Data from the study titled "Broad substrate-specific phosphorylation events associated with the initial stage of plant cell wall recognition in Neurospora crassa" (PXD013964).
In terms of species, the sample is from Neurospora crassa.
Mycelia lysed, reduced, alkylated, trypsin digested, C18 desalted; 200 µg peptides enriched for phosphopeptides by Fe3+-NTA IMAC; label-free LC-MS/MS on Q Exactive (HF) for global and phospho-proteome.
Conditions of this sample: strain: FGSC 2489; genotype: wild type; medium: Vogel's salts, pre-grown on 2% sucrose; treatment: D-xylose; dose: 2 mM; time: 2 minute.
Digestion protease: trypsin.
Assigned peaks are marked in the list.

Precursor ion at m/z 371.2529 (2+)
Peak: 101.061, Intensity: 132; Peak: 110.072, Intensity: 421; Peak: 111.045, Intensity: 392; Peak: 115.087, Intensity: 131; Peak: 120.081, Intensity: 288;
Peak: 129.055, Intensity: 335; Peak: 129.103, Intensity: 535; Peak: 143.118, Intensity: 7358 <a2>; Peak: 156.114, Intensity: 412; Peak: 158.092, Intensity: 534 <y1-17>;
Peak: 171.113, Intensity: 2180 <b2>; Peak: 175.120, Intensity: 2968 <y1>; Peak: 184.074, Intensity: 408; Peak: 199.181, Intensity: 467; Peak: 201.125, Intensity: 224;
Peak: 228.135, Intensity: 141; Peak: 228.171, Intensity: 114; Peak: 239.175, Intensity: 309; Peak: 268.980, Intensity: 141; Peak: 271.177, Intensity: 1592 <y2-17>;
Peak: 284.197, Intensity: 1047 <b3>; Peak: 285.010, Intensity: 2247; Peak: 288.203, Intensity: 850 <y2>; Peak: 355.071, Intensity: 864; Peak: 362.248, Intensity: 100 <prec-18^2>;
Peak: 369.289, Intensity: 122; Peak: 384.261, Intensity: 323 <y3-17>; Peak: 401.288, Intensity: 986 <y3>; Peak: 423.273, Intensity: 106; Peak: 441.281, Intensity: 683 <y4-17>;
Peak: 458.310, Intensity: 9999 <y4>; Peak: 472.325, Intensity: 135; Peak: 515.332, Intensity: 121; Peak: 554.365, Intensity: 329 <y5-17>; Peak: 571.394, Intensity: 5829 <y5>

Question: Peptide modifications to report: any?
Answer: No, none.

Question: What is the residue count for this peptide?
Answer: It contains 7 residues.

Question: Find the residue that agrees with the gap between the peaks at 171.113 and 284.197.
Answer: That is a gap of 113.084, so it matches leucine or isoleucine (L/I) (residue mass 113.084).

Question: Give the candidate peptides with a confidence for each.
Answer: GLIGLLR
Chance of being right: 0.90
Close rivals: GLLGLIR [0.10]

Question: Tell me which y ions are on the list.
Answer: y1, y2, y3, y4 and y5.

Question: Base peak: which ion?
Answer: The signal at m/z 458.310 is annotated y4: the last 4 residues (GLLR), charge 1+.

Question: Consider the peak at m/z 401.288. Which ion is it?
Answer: m/z 401.288 is assigned as y3, that is, the last 3 residues (LLR), charge 1+.